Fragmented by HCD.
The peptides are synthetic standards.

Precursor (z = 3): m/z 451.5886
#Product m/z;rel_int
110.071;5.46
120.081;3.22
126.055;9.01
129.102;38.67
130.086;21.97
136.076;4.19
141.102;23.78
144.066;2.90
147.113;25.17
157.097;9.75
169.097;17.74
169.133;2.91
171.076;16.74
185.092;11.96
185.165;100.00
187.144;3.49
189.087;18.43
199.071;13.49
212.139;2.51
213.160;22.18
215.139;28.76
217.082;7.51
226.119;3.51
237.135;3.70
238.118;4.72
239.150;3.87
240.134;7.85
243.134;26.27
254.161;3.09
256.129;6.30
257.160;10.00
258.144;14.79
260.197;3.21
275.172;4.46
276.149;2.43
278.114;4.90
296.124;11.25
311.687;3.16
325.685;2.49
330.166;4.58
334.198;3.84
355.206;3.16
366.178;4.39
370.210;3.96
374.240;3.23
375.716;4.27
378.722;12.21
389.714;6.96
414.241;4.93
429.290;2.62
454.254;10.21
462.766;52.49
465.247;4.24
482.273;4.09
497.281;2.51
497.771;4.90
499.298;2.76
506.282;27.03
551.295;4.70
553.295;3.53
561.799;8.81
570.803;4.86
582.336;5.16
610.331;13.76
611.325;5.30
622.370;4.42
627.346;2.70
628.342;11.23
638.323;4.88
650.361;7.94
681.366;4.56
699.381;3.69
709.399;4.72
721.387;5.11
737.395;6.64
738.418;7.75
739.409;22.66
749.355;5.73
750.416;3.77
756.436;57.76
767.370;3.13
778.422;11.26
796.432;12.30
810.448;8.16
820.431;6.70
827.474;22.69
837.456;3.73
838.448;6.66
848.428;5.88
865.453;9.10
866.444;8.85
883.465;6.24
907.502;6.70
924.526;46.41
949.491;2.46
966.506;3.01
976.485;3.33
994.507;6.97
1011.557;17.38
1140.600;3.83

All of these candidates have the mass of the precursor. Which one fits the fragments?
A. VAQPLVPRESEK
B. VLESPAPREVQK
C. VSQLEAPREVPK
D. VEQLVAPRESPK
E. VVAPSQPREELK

Final answer: B, VLESPAPREVQK. The b and y ion matches total 2 for A, 15 for B, 3 for C, 2 for D and 3 for E.

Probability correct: 99%
Labelled peaks: y_1 at 147.113, y_2 at 275.172, y_3 at 374.240, y_6 at 756.436, y_6(2+) at 378.722, y_7 at 827.474, y_7(2+) at 414.241, y_8 at 924.526, y_8(2+) at 462.766, y_9 at 1011.557, y_9(2+) at 506.282, y_10 at 1140.600, y_10(2+) at 570.803, y_11(2+) at 627.346, b_2 at 213.160, y_1-H2O at 129.102, y_1-NH3 at 130.086, y_2-H2O at 257.160, y_2-NH3 at 258.144, y_6-NH3 at 739.409, y_6-NH3(2+) at 370.210, y_7-NH3 at 810.448, y_8-NH3 at 907.502, y_8-NH3(2+) at 454.254, y_9-H2O(2+) at 497.281, y_9-NH3(2+) at 497.771, y_10-H2O(2+) at 561.799, a_2 at 185.165, internal-PA-CO at 141.102, internal-SP-CO at 157.097, internal-PA at 169.097, internal-SP at 185.092, internal-ES-CO at 189.087, internal-ES-H2O at 199.071, internal-LE-CO at 215.139, internal-ES at 217.082, internal-SPA-H2O at 238.118, internal-LE at 243.134, internal-PR at 254.161, internal-SPA at 256.129, internal-LES at 330.166, internal-PREV at 482.273, internal-PAPRE at 551.295, internal-PREVQ at 610.331, internal-PAPREV at 650.361